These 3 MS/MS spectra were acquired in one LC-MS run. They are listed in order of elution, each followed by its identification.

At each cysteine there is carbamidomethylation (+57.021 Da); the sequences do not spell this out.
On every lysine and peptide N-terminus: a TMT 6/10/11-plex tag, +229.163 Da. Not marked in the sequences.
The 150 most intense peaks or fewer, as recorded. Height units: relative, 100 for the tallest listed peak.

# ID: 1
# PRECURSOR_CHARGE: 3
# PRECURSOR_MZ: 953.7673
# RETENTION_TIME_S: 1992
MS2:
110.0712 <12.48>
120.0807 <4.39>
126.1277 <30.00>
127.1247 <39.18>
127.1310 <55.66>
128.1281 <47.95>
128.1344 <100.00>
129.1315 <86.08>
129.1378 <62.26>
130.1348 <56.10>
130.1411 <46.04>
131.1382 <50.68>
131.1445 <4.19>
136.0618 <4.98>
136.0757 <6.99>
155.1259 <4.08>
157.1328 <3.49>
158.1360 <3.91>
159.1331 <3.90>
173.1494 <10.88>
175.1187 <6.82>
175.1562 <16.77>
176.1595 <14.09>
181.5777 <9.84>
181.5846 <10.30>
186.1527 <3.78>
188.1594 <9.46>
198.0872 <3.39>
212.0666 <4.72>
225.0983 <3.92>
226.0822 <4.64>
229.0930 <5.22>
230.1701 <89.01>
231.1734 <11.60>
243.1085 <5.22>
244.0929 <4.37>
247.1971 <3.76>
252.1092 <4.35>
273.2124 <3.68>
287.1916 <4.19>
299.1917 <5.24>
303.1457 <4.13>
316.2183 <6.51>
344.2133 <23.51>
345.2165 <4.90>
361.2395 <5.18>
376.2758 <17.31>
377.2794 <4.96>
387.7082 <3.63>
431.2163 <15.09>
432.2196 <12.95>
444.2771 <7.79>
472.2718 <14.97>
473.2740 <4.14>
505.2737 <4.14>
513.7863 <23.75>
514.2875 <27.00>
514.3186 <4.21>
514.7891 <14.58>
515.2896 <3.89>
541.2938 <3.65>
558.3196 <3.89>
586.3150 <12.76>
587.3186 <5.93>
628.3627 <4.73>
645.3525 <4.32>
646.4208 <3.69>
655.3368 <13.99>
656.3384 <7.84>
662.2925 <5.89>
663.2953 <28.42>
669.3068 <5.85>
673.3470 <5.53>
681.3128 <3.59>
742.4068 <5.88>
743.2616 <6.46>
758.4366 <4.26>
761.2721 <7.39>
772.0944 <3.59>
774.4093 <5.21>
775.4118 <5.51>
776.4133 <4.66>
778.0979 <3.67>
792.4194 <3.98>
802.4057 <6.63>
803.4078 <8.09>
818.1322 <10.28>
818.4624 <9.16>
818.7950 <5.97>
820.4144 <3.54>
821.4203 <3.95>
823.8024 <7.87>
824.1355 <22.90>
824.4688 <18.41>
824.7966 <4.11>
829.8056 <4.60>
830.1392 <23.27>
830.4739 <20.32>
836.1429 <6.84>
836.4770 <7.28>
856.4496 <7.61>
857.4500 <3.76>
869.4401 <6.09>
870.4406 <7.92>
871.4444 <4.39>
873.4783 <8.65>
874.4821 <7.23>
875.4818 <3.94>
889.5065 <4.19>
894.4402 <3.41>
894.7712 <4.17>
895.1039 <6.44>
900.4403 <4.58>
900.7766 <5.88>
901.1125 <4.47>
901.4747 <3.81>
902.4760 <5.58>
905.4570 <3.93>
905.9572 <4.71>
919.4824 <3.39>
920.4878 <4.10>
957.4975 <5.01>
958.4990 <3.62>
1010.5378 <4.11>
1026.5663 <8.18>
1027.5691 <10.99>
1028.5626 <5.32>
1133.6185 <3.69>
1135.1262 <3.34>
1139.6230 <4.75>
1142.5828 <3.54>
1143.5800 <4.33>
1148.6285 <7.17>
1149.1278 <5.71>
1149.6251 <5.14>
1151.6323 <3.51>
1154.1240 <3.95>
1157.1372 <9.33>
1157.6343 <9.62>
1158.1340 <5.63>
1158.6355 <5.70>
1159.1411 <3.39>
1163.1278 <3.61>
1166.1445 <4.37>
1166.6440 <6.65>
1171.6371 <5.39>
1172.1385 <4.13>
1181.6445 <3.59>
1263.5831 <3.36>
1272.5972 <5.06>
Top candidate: NQNSFVM(ox)NNET(ph)NDHNENRK
Conf.: very likely
Mods: oxidation on M7 and phosphorylation on T11 | Error: -0.3 ppm | Bonds covered: 10 of 18 | From protein: Zinc finger protein, putative (PF3D7_1468900, Q8IKE8) | Species: Plasmodium falciparum
Fragment annotation: imm. H 110.0712, imm. F 120.0807, tag reporter 126.1277, tag reporter 127.1247, tag reporter 127.1310, tag reporter 128.1281, tag reporter 128.1344, tag reporter 129.1315, tag reporter 129.1378, tag reporter 130.1348, tag reporter 130.1411, tag reporter 131.1382, tag reporter 131.1445, whole tag 230.1701, whole tag iso1 231.1734, a1 316.2183, b1 344.2133, b1 iso1 345.2165, y1 376.2758, y1 iso1 377.2794, a2 444.2771, b2 472.2718, b2 iso1 473.2740, y6-NH3^2 505.2737, y6^2 513.7863, y6^2 iso1 514.2875, y6^2 iso2 514.7891, y6^2 iso3 515.2896, a3 558.3196, b3 586.3150, b3 iso1 587.3186, a4 645.3525, y3 646.4208, b4-H2O 655.3368, b4-H2O iso1 656.3384, b4 673.3470, y4-NH3 758.4366, a5 792.4194, b5-H2O 802.4057, b5 820.4144, y5 889.5065, b6-H2O 901.4747, b6 919.4824, y6 1026.5663

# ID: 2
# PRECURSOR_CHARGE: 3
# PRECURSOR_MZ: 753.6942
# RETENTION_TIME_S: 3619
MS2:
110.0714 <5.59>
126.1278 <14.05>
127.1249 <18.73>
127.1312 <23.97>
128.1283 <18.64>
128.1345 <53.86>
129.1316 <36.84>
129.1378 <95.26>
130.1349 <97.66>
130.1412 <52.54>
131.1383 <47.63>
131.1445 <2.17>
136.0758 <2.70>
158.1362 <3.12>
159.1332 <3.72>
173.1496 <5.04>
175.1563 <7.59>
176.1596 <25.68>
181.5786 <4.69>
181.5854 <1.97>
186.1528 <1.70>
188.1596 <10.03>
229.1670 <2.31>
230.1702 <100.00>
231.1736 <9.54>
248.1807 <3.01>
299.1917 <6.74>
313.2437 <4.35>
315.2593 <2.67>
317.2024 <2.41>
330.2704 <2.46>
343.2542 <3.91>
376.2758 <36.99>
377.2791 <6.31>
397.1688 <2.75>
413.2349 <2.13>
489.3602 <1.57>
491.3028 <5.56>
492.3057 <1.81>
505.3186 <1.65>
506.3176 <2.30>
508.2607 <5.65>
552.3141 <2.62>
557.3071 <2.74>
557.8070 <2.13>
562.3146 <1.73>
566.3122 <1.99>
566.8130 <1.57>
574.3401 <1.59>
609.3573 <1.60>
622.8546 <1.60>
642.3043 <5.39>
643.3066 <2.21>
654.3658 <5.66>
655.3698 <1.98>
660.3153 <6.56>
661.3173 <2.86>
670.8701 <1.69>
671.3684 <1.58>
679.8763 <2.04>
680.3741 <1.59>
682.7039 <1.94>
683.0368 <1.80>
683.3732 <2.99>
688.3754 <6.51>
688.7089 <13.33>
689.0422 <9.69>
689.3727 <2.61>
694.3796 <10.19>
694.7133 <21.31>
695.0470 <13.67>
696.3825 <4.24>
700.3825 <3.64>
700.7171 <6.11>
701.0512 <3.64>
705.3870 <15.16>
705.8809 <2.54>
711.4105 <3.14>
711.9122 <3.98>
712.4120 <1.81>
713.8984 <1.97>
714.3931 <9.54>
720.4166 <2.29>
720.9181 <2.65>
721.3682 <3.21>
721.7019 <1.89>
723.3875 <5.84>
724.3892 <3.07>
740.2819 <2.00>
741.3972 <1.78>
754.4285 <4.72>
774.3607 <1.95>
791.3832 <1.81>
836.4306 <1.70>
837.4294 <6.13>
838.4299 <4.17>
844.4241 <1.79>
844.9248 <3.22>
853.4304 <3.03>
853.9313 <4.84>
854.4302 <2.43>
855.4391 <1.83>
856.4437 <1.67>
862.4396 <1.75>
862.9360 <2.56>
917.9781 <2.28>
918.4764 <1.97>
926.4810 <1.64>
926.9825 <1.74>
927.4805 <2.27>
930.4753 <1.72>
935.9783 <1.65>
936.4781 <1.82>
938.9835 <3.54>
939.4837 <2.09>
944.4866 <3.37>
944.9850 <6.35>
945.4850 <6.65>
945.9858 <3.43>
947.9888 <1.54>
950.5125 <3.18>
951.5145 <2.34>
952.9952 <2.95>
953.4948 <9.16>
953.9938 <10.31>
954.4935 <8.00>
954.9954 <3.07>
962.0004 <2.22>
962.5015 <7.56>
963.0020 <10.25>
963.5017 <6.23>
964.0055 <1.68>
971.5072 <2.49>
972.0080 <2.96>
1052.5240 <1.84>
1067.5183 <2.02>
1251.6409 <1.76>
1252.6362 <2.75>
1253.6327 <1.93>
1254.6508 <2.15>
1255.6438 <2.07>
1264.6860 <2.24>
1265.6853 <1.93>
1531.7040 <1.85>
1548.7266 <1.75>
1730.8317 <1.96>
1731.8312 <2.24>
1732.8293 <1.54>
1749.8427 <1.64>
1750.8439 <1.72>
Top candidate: S(ph)NNDNKLNS(ph)YDK
Conf.: near certain
Mods: phosphorylation on S1 and phosphorylation on S9 | Error: +0.8 ppm | Bonds covered: 5 of 11 | From protein: Guanylate cyclase alpha (GCalpha, Q8IHY1) | Species: Plasmodium falciparum
Fragment annotation: tag reporter 126.1278, tag reporter 127.1249, tag reporter 127.1312, tag reporter 128.1283, tag reporter 128.1345, tag reporter 129.1316, tag reporter 129.1378, tag reporter 130.1349, tag reporter 130.1412, tag reporter 131.1383, tag reporter 131.1445, imm. Y 136.0758, whole tag 230.1702, whole tag iso1 231.1736, y1 376.2758, y1 iso1 377.2791, b1 397.1688, b2-H3PO4 413.2349, y2 491.3028, y2 iso1 492.3057, b6-H3PO4^2 557.3071, b6-H3PO4^2 iso1 557.8070, b4-H3PO4 642.3043, b4-H3PO4 iso1 643.3066, y3 654.3658, y3 iso1 655.3698, b8-H3PO4^2 670.8701, b8-H3PO4^2 iso1 671.3684, y7-H2O^2 694.3796, y8-H3PO4^2 711.4105, y8-H3PO4^2 iso1 711.9122, y8-H3PO4^2 iso2 712.4120, y4-H3PO4 723.3875, y4-H3PO4 iso1 724.3892, b4 740.2819, y5-H3PO4 837.4294, y5-H3PO4 iso1 838.4299, y6-H3PO4 950.5125, y6-H3PO4 iso1 951.5145

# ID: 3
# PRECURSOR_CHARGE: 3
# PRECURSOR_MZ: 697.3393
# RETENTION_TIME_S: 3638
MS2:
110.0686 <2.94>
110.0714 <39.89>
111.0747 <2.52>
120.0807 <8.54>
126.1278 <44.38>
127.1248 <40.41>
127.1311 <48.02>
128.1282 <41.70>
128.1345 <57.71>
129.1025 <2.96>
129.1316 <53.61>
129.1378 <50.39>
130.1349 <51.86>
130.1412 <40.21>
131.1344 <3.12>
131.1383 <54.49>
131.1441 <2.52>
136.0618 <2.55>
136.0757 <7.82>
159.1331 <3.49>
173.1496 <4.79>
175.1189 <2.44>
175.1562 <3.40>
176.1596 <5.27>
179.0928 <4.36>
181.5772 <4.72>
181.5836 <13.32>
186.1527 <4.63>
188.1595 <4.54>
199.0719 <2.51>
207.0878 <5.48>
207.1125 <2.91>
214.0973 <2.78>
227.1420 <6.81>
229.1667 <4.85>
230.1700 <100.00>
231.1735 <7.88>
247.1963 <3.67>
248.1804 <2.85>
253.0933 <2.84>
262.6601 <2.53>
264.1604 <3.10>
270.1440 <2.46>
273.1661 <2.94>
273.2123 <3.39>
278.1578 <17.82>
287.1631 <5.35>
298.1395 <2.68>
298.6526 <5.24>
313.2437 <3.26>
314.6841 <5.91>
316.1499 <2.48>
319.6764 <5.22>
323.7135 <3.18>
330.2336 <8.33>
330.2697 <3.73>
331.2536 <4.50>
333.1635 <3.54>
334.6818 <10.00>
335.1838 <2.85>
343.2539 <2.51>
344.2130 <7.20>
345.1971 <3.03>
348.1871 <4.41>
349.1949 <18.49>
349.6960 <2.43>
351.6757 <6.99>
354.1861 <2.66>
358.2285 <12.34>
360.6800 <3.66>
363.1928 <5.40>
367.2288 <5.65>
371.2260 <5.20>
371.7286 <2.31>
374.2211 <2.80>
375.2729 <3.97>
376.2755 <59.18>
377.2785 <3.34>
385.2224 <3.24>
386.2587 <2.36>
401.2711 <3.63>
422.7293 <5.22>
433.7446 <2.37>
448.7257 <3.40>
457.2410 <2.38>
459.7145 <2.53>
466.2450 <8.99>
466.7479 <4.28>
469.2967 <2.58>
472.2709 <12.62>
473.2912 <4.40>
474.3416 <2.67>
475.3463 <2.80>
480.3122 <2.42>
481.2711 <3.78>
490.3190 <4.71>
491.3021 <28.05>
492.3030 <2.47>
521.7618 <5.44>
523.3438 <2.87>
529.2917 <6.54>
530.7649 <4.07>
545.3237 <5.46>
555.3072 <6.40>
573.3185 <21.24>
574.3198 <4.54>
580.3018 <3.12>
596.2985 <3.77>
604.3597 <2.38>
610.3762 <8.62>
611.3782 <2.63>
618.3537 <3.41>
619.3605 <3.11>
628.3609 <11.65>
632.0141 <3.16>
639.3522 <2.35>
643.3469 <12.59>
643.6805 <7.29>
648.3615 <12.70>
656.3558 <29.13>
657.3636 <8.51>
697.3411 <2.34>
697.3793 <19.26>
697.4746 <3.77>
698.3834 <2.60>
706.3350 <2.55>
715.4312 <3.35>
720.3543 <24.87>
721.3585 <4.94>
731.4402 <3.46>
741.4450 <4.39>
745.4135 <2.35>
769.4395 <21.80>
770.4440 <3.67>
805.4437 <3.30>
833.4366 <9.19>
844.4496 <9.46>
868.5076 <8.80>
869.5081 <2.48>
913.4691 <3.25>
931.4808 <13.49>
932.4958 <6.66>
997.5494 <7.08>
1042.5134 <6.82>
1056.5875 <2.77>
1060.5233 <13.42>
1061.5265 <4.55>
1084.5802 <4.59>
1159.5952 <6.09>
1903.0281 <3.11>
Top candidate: QNTM(ox)IVESFS(ph)HDK
Conf.: near certain
Mods: oxidation on M4 and phosphorylation on S10 | Error: +0.2 ppm | Bonds covered: 8 of 12 | From protein: Uncharacterized protein (PF3D7_1451000, Q8IKW6) | Species: Plasmodium falciparum
Fragment annotation: imm. H 110.0714, imm. H iso1 111.0747, imm. F 120.0807, tag reporter 126.1278, tag reporter 127.1248, tag reporter 127.1311, tag reporter 128.1282, tag reporter 128.1345, tag reporter 129.1316, tag reporter 129.1378, tag reporter 130.1349, tag reporter 130.1412, tag reporter 131.1344, tag reporter 131.1383, tag reporter 131.1441, whole tag 230.1700, whole tag iso1 231.1735, int HD 253.0933, int VES-H2O 298.1395, y3^2 314.6841, int VES 316.1499, a1 330.2336, y4-H3PO4^2 349.1949, y4-H3PO4^2 iso1 349.6960, b1 358.2285, y1 376.2755, y1 iso1 377.2785, y5-H3PO4^2 422.7293, y6-H3PO4^2 466.2450, y6-H3PO4^2 iso1 466.7479, b2 472.2709, y2-H2O 473.2912, y2 491.3021, y2 iso1 492.3030, y7-H3PO4^2 530.7649, a3 545.3237, b3-H2O 555.3072, b3 573.3185, b3 iso1 574.3198, y8-H3PO4^2 580.3018, y3 628.3609, b4-CH4SO 656.3558, b4-CH4SO iso1 657.3636, parent^3 697.3411, b4 720.3543, b4 iso1 721.3585, b5-CH4SO 769.4395, b5-CH4SO iso1 770.4440, a5 805.4437, b5 833.4366, y5-H3PO4 844.4496, b6-CH4SO 868.5076, b6-CH4SO iso1 869.5081, y6-H3PO4 931.4808, b7-CH4SO 997.5494, y7-H3PO4 1060.5233, y7-H3PO4 iso1 1061.5265, b8-CH4SO 1084.5802, y8-H3PO4 1159.5952

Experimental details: The sample derives from Plasmodium falciparum 3D7. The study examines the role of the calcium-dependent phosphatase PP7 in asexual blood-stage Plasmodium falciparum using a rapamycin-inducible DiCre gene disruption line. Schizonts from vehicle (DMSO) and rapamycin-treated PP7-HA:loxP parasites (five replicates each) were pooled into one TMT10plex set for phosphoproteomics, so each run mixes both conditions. The sample: strain: 3D7 DiCre PP7-HA:loxP; material: schizonts (saponin-lysed parasite pellet); medium: RPMI 1640 with Albumax II in human erythrocytes; extract: SMOAC phosphopeptide enrichment, basic reversed-phase fractionation; tmt channels: vehicle (DMSO) vs rapamycin-induced PP7 disruption, 5 each; fraction: fraction 4. The digest was prepared with trypsin. Mass spectrometer Orbitrap Eclipse, fragmentation HCD.